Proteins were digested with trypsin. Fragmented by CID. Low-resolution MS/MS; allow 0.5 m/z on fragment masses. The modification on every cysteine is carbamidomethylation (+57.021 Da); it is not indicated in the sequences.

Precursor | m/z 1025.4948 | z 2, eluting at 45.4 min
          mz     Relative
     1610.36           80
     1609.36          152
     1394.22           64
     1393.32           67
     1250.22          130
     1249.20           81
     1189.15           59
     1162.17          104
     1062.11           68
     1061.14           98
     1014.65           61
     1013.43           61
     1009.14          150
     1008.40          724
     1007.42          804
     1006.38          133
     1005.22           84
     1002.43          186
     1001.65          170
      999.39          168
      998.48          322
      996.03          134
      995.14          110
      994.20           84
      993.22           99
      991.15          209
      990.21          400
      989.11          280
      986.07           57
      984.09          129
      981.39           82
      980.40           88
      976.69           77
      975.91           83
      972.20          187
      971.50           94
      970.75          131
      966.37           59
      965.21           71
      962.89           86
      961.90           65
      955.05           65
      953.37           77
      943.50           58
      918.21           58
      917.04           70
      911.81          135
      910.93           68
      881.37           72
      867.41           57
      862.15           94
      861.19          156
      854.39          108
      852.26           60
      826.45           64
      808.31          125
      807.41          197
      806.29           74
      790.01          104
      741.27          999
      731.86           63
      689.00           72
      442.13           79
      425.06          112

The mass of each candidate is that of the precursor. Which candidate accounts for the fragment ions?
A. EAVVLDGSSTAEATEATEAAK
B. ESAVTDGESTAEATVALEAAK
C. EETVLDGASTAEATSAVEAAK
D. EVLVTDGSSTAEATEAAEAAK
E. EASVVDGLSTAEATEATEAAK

D, that is, EVLVTDGSSTAEATEAAEAAK.

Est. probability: 99%
Peak annotations: 689.00 is y7, 790.01 is y8, 861.19 is y9, 862.15 is y9 isotope, 989.11 is b10, 990.21 is y10, 991.15 is y10 isotope, 1061.14 is y11, 1062.11 is y11 isotope, 1162.17 is y12, 1189.15 is b12, 1249.20 is y13, 1393.32 is y15, 1394.22 is y15 isotope, 1609.36 is y17, 1610.36 is y17 isotope